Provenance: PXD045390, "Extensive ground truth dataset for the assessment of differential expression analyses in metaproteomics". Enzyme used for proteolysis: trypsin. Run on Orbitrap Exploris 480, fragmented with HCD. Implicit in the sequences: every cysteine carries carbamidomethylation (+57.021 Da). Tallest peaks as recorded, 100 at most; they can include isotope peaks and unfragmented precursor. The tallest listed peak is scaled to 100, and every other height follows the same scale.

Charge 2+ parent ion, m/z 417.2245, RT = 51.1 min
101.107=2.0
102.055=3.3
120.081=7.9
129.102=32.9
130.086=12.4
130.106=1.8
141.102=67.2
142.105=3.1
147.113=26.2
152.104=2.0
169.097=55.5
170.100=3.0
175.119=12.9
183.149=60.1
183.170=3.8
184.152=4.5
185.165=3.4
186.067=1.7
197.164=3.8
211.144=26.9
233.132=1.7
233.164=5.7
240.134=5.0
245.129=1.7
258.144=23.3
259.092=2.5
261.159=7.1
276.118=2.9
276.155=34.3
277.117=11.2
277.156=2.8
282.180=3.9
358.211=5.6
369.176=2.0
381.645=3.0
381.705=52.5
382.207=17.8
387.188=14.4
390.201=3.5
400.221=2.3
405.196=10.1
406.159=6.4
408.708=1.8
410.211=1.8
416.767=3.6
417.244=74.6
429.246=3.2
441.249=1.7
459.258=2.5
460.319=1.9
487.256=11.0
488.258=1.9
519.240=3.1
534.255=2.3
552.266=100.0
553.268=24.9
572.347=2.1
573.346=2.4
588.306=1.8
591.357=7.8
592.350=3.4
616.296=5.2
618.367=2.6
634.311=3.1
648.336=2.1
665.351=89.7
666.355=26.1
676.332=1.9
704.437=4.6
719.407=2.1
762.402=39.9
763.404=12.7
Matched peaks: {"147.113": "y(1)", "276.155": "y(2)", "405.196": "y(3)", "552.266": "y(4)", "665.351": "y(5)", "762.402": "y(6)", "381.705": "y(6)(2+)", "169.097": "b(2)", "282.180": "b(3)", "429.246": "b(4)", "129.102": "y(1)-H2O", "130.086": "y(1)-NH3", "258.144": "y(2)-H2O", "387.188": "y(3)-H2O", "534.255": "y(4)-H2O", "141.102": "a(2)", "408.708": "parent-NH3(2+)", "183.149": "internal PI-CO", "211.144": "internal PI", "233.164": "internal IF-CO", "259.092": "internal EE", "261.159": "internal IF", "277.117": "internal FE", "358.211": "internal PIF", "390.201": "internal IFE", "406.159": "internal FEE", "487.256": "internal PIFE", "519.240": "internal IFEE", "616.296": "internal PIFEE", "101.107": "immonium K", "102.055": "immonium E", "120.081": "immonium F", "130.106": "y(1)-H2O M+1", "142.105": "a(2) M+1", "170.100": "b(2) M+1", "184.152": "internal PI-CO M+1", "277.156": "y(2) M+1", "382.207": "y(6)(2+) M+1", "488.258": "internal PIFE M+1", "553.268": "y(4) M+1", "666.355": "y(5) M+1", "763.404": "y(6) M+1"}
Best match: APIFEEK - near certain, 99%
Modified residues: none
Chemical formula: C39H60N8O12
Intensity explained: 83%
Backbone bonds with an ion: 6 of 6
Precursor neutral mass: 832.434 Da
Residues whose order the peaks leave open: none